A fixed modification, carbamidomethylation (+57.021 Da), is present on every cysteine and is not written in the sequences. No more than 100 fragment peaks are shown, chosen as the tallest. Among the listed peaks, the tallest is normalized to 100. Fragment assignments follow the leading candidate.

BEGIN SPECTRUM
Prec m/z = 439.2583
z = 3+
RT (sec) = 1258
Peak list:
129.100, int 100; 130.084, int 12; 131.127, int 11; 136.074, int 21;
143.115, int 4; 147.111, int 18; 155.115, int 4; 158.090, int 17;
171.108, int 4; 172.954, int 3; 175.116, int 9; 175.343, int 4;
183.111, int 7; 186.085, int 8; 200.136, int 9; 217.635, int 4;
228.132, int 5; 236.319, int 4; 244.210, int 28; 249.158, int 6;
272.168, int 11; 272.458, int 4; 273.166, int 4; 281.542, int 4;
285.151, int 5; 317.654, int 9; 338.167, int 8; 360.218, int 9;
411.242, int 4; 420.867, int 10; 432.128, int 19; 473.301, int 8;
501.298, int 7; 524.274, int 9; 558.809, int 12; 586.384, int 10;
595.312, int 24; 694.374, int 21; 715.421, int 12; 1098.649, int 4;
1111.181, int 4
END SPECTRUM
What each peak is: y1 +K (147.11); y3 +NV (360.22); y4 +I (473.30); y5 +I (586.38); y6 +E (715.42); y9++ +SAK (501.30); y10++ +D (558.81); b2 +AK (200.14); y1-H2O (129.10); y1-NH3 (130.08); b2-NH3 (183.11)
Sequence: AKDSAKEIINVK, probability 98%
Mass error: +1.8 ppm
Matched intensity: 43%
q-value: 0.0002
Order not shown by the fragments: A1-K2, S4-K6, N10-V11

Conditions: Taxonomy: Arabidopsis thaliana. Enzyme: trypsin. MS instrument: Orbitrap Exploris 480 | fragmentation: HCD.